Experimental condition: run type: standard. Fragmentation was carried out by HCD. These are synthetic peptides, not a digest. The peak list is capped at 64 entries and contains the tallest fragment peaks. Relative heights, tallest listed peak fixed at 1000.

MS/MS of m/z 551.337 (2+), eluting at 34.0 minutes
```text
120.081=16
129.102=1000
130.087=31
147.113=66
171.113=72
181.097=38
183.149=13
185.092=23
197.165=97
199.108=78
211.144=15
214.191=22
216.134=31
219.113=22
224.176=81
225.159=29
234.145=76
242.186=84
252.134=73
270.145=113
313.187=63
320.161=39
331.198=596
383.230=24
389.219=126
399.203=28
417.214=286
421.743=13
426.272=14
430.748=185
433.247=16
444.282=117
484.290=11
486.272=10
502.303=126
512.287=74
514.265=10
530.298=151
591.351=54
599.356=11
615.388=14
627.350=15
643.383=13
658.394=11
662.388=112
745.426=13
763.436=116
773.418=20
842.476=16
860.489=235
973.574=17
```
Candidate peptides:
  KLPTAFLPSK (secure)
Modifications: none; Elemental formula: C53H88N12O13; Calculated mass: 1100.6594 Da; Matched intensity: 88%; Observed mass: 1100.659 Da
Peak labels:
```text
120.081=16 = imm(F)
129.102=1000 = y1-18
130.087=31 = y1-17
147.113=66 = y1
171.113=72 = PT-28 internal
181.097=38 = PT-18 internal
183.149=13 = LP-28 internal
185.092=23 = PS internal
197.165=97 = n/a
199.108=78 = PT internal
211.144=15 = LP internal
214.191=22 = a2
216.134=31 = y2-18
219.113=22 = AF internal
224.176=81 = b2-18
225.159=29 = b2-17
234.145=76 = y2
242.186=84 = b2
252.134=73 = PTA-18 internal
270.145=113 = PTA internal
313.187=63 = y3-18
320.161=39 = TAF internal
331.198=596 = y3
383.230=24 = LPTA internal
389.219=126 = n/a
399.203=28 = n/a
417.214=286 = PTAF internal
421.743=13 = y8-18^2
426.272=14 = y4-18
430.748=185 = y8^2
433.247=16 = TAFL internal
444.282=117 = y4
484.290=11 = n/a
486.272=10 = n/a
502.303=126 = n/a
512.287=74 = n/a
514.265=10 = n/a
530.298=151 = PTAFL internal
591.351=54 = y5
599.356=11 = n/a
615.388=14 = n/a
627.350=15 = PTAFLP internal
643.383=13 = n/a
658.394=11 = b6
662.388=112 = y6
745.426=13 = y7-18
763.436=116 = y7
773.418=20 = n/a
842.476=16 = y8-18
860.489=235 = y8
973.574=17 = y9
```